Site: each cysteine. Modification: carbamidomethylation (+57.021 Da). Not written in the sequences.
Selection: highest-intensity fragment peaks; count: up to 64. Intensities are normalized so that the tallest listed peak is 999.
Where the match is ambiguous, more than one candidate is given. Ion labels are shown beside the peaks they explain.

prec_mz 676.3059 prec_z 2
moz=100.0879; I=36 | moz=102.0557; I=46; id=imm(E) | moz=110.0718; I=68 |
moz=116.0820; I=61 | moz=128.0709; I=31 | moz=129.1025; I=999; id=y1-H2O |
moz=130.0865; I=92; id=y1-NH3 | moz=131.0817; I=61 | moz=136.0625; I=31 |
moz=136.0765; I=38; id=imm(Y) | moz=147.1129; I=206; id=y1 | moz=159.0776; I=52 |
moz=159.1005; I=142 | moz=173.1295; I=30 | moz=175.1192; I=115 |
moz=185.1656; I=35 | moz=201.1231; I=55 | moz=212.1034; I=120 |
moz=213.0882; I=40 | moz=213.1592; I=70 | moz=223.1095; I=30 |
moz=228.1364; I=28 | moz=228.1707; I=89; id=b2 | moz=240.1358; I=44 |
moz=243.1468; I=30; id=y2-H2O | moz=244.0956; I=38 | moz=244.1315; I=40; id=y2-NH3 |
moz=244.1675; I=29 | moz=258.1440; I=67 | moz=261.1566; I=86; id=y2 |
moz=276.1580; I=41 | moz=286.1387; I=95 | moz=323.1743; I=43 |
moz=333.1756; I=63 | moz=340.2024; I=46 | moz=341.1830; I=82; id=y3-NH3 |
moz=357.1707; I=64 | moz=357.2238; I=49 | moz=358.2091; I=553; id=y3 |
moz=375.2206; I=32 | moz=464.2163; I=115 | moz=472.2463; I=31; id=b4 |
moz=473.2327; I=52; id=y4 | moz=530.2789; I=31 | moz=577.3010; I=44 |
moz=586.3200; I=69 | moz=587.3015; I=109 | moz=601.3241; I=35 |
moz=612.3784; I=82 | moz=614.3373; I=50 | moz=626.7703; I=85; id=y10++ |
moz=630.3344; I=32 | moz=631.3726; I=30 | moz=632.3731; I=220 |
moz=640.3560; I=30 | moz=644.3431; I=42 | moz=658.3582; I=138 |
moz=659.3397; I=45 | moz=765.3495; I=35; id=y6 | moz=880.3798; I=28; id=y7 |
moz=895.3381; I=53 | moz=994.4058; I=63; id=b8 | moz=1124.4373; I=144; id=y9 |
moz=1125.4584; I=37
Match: VKEDDEYDPNK
Chance of being right: 0.99
Modifications: none
Calculated mass: 1350.5939 Da
Precursor error: +2.4 ppm
Matched intensity: 49%
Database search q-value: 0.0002
Protein match: ERGIC-53-like protein (ile-1, G5EDE8)
Position in protein: 297-307
Organism: Caenorhabditis elegans
Observed mass: 1350.597 Da

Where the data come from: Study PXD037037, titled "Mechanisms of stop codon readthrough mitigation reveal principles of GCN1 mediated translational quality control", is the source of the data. Species listed for the study: Caenorhabditis elegans and Homo sapiens. Proteins were subjected to digestion with trypsin. The measurements used Q Exactive HF as the mass spectrometer and HCD for fragmentation.